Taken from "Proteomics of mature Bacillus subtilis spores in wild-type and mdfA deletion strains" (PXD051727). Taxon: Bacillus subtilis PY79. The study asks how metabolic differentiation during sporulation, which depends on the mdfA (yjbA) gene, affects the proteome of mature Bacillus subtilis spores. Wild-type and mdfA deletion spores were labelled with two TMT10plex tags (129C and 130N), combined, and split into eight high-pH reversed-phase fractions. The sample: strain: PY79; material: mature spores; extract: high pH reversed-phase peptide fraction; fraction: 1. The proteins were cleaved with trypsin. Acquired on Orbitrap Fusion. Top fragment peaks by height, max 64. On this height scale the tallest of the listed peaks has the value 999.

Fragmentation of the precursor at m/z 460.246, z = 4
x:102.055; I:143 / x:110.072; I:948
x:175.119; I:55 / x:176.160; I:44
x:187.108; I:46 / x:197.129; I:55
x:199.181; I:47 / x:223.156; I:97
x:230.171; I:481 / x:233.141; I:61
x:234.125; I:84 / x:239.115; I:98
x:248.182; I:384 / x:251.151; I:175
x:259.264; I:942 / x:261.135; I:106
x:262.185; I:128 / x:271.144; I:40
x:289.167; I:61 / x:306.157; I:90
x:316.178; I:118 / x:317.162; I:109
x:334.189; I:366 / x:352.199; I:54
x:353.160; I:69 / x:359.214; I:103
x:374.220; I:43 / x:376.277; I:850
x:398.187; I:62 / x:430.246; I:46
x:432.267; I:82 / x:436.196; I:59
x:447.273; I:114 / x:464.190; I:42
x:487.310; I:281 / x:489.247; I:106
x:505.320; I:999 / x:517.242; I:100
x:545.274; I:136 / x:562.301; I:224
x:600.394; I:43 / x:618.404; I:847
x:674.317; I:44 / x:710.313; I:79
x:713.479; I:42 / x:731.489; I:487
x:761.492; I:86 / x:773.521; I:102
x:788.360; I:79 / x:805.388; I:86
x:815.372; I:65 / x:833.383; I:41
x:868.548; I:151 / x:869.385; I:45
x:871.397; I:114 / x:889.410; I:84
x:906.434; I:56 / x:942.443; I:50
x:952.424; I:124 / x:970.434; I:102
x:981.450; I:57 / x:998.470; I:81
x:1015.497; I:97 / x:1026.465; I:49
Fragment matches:
  376.277 y1
  505.320 y2
  618.404 y3
  731.489 y4
  868.548 y5
  398.187 b3
  869.385 b7
  970.434 b8
  487.310 y2-H2O
  600.394 y3-H2O
  713.479 y4-H2O
  197.129 b2-CH4SO
  334.189 b3-CH4SO
  447.273 b4-CH4SO
  562.301 b5-CH4SO
  805.388 b7-CH4SO
  906.434 b8-CH4SO
  952.424 b8-H2O
  942.443 a8
  223.156 int. LH-CO
  239.115 int. TH
  251.151 int. LH
  352.199 int. THL
  353.160 int. NTH
  102.055 E immonium
  110.072 H immonium
  230.171 tag ion
Best candidate: M[+15.9949]LHLDENTHLIEK[+229.1629]
Estimated probability: 50%
Other candidates: M[+15.9949]IHLDENTHLIEK[+229.1629] (50%)
Precursor neutral mass: 1836.955 Da